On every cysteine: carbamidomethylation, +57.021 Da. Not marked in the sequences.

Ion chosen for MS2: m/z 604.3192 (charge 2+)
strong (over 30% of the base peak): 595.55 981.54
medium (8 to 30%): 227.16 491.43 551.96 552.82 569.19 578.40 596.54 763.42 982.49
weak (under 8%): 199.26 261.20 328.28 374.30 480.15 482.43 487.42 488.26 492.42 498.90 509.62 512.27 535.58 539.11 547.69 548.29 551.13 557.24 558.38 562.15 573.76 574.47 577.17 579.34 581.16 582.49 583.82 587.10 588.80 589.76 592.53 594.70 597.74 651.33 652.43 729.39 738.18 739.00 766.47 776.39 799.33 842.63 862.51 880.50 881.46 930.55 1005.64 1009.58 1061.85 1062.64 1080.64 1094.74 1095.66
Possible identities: {"ILTNDYNLNK": "high"}
Modified residues: none
Elemental formula: C53H86N14O18
Matched intensity: 57%
Cleavages seen: 7 of 9
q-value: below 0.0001
Stretches of unproven order: N9-K10
Marked peaks:
y2	261.20
y3	374.30
y4	488.26
y5	651.33
y6	766.47
y7	880.50
y8	981.54
y8^2+	491.43
b2	227.16
b3	328.28
b5	557.24
b8-NH3	930.55
a2	199.26
prec-H2O^2+	595.55
y5 isotope	652.43
y7 isotope	881.46
y8 isotope	982.49

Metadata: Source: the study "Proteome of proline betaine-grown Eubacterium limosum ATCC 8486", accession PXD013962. The sample was obtained from Eubacterium limosum. Sample conditions: strain: ATCC 8486; material: cells; medium: defined medium with 50 mM proline betaine; treatment: growth substrate proline betaine. Cleaved with trypsin. Acquired on Orbitrap Fusion. Fragment tolerance: 0.5 m/z.